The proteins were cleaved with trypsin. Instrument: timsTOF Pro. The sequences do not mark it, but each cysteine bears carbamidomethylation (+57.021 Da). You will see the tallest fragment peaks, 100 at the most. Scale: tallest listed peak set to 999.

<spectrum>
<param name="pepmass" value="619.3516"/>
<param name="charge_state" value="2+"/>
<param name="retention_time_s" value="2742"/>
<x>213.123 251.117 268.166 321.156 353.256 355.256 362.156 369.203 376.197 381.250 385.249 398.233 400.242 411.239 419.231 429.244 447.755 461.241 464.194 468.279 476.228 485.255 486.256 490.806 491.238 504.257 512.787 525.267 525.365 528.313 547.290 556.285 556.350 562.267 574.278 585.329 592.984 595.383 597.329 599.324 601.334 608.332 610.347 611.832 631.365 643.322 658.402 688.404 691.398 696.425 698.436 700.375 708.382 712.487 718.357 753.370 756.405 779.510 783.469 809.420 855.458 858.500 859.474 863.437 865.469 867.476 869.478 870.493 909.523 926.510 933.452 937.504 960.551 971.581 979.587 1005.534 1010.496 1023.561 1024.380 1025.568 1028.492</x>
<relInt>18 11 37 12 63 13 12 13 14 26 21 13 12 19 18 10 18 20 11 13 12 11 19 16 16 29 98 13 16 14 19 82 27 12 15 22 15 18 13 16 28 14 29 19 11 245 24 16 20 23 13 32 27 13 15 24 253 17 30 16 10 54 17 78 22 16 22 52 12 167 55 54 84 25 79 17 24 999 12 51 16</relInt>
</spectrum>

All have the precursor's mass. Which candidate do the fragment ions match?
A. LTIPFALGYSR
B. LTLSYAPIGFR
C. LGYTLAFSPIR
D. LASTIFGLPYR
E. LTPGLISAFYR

Result: E, LTPGLISAFYR. The b and y ion matches total 1 for A, 1 for B, 1 for C, 0 for D and 8 for E.

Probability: 0.99
Annotation: 268.166 -> int(PGL) | 321.156 -> y2-NH3 | 381.250 -> int(PGLI) | 419.231 -> int(ISAF) | 468.279 -> int(PGLIS) | 485.255 -> y3 | 556.285 -> y4 | 595.383 -> b6 | 610.347 -> precursor-H2O 2+ | 643.322 -> y5 | 756.405 -> y6 | 869.478 -> y7 | 926.510 -> y8 | 1023.561 -> y9